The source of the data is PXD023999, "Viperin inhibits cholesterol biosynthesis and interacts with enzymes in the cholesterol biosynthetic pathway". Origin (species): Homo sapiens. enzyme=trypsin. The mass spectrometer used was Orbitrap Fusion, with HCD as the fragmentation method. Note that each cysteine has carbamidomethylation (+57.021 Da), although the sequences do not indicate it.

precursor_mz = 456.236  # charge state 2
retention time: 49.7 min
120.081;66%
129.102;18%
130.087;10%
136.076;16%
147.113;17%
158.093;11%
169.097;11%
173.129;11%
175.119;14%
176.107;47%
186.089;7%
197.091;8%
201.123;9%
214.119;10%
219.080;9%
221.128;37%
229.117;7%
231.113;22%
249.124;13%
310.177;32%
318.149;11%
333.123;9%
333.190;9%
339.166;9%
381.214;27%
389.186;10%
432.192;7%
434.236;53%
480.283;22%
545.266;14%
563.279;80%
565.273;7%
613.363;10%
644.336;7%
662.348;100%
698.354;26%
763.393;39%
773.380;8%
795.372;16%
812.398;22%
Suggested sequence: VNSMVAYK
P(correct): 99%
Next best: nothing close
Modifications: none | Calculated mass: 910.4582 Da | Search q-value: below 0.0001 | Taxon: Homo sapiens | Measured neutral mass: 910.457 Da | Order taken from the database: S3-M4
Explained peaks: 147.11 [y1 +K] | 310.18 [y2 +Y] | 381.21 [y3 +A] | 480.28 [y4 +V] | 698.35 [y6 +SM] | 812.40 [y7 +N] | 214.12 [b2 +VN] | 432.19 [b4 +SM] | 129.10 [y1-18] | 130.09 [y1-17] | 795.37 [y7-17] | 197.09 [b2-17] | 318.15 [int. SMV] | 333.12 [int. NSM] | 389.19 [int. SMVA] | 136.08 [Imm-Y]
Likely also present: FTVETASR/2 at m/z 455.74, with 175.12 [y1] | 249.12 [b2] | 333.19 [y3] | 434.24 [y4] | 563.28 [y5] | 662.35 [y6] | 763.39 [y7]